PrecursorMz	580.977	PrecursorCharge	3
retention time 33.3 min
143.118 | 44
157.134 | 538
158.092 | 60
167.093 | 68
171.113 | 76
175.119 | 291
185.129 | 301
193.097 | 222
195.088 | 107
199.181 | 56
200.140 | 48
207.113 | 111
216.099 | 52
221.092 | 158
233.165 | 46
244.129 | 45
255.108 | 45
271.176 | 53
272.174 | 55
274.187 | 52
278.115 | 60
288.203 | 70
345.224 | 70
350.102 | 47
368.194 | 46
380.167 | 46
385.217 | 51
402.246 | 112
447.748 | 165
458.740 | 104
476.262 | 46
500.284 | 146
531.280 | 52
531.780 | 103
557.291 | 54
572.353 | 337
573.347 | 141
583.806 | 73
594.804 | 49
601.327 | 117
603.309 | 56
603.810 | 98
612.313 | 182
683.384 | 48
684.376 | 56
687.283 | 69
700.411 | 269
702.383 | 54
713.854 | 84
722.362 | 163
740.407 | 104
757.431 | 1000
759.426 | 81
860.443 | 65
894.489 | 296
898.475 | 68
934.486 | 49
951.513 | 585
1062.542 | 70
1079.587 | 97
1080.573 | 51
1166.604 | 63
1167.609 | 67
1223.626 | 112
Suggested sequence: ALIGYGSQGHGQGLNLR, probability 0.99
Mods: none
Chemical formula: C75H121N25O23
Monoisotopic mass: 1739.9067 Da
Precursor neutral mass: 1739.909 Da
Fragment annotation:
- y7, 757.431
- y9, 951.513
- a2, 157.134
- y5, 572.353
- b2, 185.129
- y8, 894.489
- y1, 175.119
- y6, 700.411
- GY-CO internal, 193.097
- y12 2+, 612.313
- y8 2+, 447.748
- y14 2+, 722.362
- GY internal, 221.092
- b5-H2O, 500.284
- y3, 402.246
- y12, 1223.626
- GH internal, 195.088
- y7-NH3, 740.407
- y10-NH3 2+, 531.780
- IG internal, 171.113
- y11 2+, 583.806
- y10-NH3, 1062.542
- y2, 288.203
- GH-CO internal, 167.093
- y11 13C, 1167.609
- y11, 1166.604
- y1-NH3, 158.092
- GYG internal, 278.115
- y12-H2O 2+, 603.309
- y2-NH3, 271.176
- SQ internal, 216.099
- y3-NH3, 385.217
- y9-NH3, 934.486
- y6-NH3, 683.384
- QGHG internal, 380.167
- y9 2+, 476.262
- IG-CO internal, 143.118

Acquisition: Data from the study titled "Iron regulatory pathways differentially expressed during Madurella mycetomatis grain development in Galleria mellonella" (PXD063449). The material is from Madurella mycetomatis. Sample details: strain: MM55; material: mycelia; treatment: iron limitation; time: 7 days; medium: iron-deplete yeast nitrogen base with glucose and glutamine, pH 6.5; extract: SDS lysate, FASP tryptic digest. Peptides were produced with trypsin as the protease. Recorded with HCD fragmentation (instrument: Q Exactive).